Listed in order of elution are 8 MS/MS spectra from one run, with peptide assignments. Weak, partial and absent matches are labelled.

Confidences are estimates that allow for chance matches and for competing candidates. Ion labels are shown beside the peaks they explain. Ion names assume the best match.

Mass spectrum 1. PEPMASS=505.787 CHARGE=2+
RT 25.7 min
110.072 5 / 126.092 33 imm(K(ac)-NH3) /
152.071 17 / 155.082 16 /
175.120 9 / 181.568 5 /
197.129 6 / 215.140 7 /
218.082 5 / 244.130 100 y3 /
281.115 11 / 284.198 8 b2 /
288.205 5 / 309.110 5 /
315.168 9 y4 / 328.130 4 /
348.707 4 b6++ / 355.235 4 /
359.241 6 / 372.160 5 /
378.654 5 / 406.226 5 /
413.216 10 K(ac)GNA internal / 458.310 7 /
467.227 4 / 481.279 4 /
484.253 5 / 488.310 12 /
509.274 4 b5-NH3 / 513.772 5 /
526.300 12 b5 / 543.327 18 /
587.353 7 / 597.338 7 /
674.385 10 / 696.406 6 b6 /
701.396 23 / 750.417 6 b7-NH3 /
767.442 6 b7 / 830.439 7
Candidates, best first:
* LK(ac)GNAK(ac)APGA: 40%

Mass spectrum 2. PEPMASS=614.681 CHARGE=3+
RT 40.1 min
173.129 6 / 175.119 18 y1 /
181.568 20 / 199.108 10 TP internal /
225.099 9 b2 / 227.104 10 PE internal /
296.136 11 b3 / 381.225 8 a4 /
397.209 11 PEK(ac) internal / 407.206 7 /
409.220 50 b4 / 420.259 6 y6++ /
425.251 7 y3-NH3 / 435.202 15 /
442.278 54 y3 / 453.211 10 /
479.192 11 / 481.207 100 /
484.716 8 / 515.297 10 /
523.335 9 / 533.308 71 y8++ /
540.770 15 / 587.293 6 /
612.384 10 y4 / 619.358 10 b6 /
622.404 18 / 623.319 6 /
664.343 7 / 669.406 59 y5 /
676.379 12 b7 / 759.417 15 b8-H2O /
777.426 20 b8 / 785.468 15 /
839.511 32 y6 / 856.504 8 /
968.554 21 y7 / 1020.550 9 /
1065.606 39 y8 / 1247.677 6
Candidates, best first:
* HSAIPLGTPEK(ac)GK(ac)PK(ac)R: 90%
Modifications: acetylation on K11, acetylation on K13 and acetylation on K15
Chemical formula: C82H136N24O24
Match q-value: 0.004
Species: Saccharomyces cerevisiae
Order not fixed by the main ion series: H1-S2, P5-L6, P14-K15

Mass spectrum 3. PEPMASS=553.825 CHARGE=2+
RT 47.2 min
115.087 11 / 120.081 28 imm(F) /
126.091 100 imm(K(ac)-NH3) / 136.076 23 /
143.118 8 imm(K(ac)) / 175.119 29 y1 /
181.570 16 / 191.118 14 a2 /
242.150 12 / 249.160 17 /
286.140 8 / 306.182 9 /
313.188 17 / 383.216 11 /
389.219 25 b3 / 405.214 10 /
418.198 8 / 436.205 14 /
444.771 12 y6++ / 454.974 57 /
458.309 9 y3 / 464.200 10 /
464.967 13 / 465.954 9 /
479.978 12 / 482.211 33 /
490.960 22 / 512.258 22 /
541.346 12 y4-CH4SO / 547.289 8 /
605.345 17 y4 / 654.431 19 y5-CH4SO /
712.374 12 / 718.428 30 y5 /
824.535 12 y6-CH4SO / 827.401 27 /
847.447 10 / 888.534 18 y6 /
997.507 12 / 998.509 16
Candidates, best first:
* FAK(ac)LM(ox)K(ac)IR: 90%
Modifications: acetylation on K3, oxidation on M5 and acetylation on K6
Chemical formula: C51H87N13O12S
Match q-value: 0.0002
Species: Saccharomyces cerevisiae
Order not fixed by the main ion series: F1-A2, K6-I7

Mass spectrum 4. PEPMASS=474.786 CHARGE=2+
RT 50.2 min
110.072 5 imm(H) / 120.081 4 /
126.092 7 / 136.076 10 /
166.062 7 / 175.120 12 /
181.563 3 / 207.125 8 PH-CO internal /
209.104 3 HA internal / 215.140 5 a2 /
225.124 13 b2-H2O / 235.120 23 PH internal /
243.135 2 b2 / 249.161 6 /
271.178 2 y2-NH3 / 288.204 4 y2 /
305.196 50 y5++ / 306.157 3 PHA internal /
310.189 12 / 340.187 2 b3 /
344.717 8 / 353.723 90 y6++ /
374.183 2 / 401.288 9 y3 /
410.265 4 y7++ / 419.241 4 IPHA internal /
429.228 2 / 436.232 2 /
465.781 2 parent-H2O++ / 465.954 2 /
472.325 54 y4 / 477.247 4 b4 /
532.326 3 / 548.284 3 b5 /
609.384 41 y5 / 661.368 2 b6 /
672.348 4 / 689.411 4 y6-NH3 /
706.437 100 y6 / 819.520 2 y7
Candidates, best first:
* EIPHALRL: 99%
Modifications: none
Chemical formula: C43H73N13O11
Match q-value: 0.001
Species: Saccharomyces cerevisiae
Order not fixed by the main ion series: R7-L8

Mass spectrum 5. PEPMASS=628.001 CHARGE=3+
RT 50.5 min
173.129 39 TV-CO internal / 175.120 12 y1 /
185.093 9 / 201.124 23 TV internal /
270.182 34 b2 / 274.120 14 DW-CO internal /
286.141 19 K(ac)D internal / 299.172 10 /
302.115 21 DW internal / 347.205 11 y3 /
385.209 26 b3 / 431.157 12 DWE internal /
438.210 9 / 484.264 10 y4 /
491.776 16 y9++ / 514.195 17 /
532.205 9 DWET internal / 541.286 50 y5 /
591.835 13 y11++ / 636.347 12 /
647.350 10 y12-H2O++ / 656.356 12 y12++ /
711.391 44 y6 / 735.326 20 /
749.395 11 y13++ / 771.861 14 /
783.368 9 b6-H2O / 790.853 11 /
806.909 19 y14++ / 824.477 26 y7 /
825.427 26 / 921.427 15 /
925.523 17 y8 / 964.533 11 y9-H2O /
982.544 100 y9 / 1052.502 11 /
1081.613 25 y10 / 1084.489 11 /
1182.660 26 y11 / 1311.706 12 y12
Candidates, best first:
* VK(ac)DWETVGTLK(ac)GHTAR: 90%
Modifications: acetylation on K2 and acetylation on K11
Chemical formula: C83H132N24O26
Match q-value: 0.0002
Species: Saccharomyces cerevisiae
Order not fixed by the main ion series: V1-K2, T14-A15

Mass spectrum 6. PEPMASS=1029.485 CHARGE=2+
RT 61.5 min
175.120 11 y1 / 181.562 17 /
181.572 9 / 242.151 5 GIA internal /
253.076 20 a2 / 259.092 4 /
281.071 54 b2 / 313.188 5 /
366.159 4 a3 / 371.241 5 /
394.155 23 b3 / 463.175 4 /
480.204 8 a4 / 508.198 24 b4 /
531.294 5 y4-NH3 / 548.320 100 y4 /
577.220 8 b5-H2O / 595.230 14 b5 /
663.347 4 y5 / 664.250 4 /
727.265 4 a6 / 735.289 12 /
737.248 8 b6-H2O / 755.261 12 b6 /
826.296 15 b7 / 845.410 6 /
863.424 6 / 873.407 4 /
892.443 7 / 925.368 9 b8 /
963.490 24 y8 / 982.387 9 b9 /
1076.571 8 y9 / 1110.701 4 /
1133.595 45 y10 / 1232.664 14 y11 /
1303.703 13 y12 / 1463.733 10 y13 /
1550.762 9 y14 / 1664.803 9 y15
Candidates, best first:
* C(pyrocam)HLNSC(cam)AVGIATQDPYLR: 75%

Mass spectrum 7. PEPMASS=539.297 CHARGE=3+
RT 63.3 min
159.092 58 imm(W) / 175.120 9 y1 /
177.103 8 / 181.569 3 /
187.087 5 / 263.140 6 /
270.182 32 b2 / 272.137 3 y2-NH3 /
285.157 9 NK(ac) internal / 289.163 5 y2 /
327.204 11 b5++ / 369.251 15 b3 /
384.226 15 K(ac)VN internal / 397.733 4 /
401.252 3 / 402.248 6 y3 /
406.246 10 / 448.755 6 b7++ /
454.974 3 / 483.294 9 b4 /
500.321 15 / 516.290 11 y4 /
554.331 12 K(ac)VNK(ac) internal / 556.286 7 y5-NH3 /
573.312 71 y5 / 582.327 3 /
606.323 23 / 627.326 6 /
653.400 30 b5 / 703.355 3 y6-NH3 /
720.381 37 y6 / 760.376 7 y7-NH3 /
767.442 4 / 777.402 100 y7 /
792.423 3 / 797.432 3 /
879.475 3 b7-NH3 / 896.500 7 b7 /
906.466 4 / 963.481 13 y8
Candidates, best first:
* VK(ac)VNK(ac)WGFGNLNR: 80%
* (ac)-VKVNK(ac)WGFGNLNR: 5%
Species: Saccharomyces cerevisiae

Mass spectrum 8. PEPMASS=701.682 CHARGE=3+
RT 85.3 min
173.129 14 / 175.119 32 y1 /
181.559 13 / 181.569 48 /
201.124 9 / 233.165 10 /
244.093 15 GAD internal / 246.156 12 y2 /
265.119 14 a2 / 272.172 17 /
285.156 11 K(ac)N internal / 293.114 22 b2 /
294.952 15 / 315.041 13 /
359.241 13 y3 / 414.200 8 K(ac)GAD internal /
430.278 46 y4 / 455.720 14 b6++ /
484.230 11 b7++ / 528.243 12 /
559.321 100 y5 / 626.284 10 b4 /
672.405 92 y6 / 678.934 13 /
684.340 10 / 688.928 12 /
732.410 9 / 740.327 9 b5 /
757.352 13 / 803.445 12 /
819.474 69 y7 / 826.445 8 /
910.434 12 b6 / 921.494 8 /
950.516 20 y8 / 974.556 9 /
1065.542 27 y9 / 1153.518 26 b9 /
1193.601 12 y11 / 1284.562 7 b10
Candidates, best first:
* YEYK(ac)NK(ac)GADMFIEALAR: 80%

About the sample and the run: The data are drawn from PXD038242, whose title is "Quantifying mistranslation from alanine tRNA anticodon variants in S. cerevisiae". Species: Saccharomyces cerevisiae. Recorded for this sample: material: cells; medium: medium lacking leucine and uracil. Protein digestion was performed with trypsin. Acquired on Orbitrap Eclipse with HCD.